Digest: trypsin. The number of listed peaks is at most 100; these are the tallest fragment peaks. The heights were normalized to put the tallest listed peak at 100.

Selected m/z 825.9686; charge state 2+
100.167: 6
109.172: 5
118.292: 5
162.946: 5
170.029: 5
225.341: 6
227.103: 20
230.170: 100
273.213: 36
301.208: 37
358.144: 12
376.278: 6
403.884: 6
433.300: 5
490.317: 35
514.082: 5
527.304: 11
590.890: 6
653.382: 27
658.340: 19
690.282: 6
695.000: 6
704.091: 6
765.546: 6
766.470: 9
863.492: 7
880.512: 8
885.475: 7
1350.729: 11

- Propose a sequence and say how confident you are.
  [TMT6plex]-APEMINLYGGK[TMT6plex] 99%

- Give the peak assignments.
  y1 at 376.278 | y2 at 433.300 | y3 at 490.317 | y4 at 653.382 | y5 at 766.470 | y6 at 880.512 | y10 at 1350.729 | b1 at 301.208 | b3 at 527.304 | b4 at 658.340 | b6 at 885.475 | y6-NH3 at 863.492 | a1 at 273.213 | internal PE at 227.103 | internal PEM at 358.144 | intact tag at 230.170

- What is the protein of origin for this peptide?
  BMP-2-inducible protein kinase (BMP2K, Q9NSY1), residues 231 to 241.

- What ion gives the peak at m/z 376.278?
  The identity of the m/z 376.278 peak is y1: the last residue (K), charge 1+.